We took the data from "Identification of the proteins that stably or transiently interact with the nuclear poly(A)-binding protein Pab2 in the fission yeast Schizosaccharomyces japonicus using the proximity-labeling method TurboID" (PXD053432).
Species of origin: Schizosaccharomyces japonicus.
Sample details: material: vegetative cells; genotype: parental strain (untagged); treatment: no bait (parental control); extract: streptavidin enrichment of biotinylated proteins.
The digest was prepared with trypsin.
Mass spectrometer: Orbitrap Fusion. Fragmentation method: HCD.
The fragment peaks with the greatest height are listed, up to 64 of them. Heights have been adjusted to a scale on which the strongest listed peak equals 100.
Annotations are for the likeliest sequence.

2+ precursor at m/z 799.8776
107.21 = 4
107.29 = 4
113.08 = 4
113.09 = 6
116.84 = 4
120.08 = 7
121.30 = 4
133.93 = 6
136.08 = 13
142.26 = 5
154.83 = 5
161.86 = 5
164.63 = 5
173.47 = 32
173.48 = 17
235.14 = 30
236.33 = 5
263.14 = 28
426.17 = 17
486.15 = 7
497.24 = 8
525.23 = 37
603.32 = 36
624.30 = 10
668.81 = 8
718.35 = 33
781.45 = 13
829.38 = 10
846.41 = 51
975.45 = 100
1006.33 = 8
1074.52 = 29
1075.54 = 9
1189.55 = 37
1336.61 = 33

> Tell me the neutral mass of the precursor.
It is 1597.741 Da, since (m/z − 1.00728) × 2 gives that value.

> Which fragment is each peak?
{"y6": 603.32, "y7": 718.35, "y8": 846.41, "y9": 975.45, "y10": 1074.52, "y11": 1189.55, "y12": 1336.61, "y12++": 668.81, "b2": 263.14, "b4": 525.23, "b5": 624.30, "y8-NH3": 829.38, "a2": 235.14, "a4": 497.24, "int. YFD": 426.17, "immonium F": 120.08, "immonium Y": 136.08}

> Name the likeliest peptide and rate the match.
VYFDVEQDGNSLGR (99%)

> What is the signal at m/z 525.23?
The peak at m/z 525.23 is b4: the first 4 residues (VYFD), charge 1+.

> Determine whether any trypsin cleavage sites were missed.
Count: 0.

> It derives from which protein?
Peptidyl-prolyl cis-trans isomerase (cyp4, B6K2E5), residues 29 to 42.